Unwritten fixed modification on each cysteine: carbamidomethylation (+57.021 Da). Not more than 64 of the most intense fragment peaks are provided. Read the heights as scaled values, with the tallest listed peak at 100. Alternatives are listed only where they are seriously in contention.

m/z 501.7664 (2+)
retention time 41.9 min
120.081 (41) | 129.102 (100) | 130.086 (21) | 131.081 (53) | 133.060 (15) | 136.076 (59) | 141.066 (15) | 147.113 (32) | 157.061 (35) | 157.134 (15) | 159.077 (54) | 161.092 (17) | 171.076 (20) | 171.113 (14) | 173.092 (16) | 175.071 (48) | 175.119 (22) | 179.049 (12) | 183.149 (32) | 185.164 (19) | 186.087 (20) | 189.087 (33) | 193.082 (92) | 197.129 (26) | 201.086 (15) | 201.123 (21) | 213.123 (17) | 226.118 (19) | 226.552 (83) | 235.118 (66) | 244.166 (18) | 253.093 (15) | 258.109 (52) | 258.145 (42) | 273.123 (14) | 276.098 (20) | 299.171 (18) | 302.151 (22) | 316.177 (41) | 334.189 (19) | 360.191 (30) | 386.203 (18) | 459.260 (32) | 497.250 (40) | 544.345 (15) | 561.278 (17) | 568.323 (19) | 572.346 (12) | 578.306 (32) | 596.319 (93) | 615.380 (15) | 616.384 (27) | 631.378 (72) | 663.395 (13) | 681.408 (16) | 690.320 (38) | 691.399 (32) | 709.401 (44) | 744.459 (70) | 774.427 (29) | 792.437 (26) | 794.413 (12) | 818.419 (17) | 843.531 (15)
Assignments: y2 +SS (193.08); b2 +HP (235.12); b3 +V (334.19); b4 +Y (497.25); b5 +V (596.32); b6 +L (709.40); y2-H2O (175.07); b3-H2O (316.18); b5-H2O (578.31); b6-H2O (691.40); b7-H2O (792.44); a5 (568.32); a6 (681.41); int. PVY (360.19); int. PVYV (459.26); int. PVYVL (572.35); immonium Y (136.08)
Putative peptide: HPVYVLTSS
ID confidence: confident, 99%
Formula: C46H71N11O14 | Calculated monoisotopic mass: 1001.5182 Da | Mass error: +0.1 ppm | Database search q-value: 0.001 | Protein match: Serine-pyruvate aminotransferase/archaeal aspartate aminotransferase (Ferpe_0342, H9UAE0) | Location: 54-62 | Cleavage: one end was not made by the enzyme | Stretches of unproven order: H1-P2

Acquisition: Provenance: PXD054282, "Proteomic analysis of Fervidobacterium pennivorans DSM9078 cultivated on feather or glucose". Sample origin: Fervidobacterium pennivorans DSM 9078. Proteolysis: trypsin. The instrument was Orbitrap Exploris 480.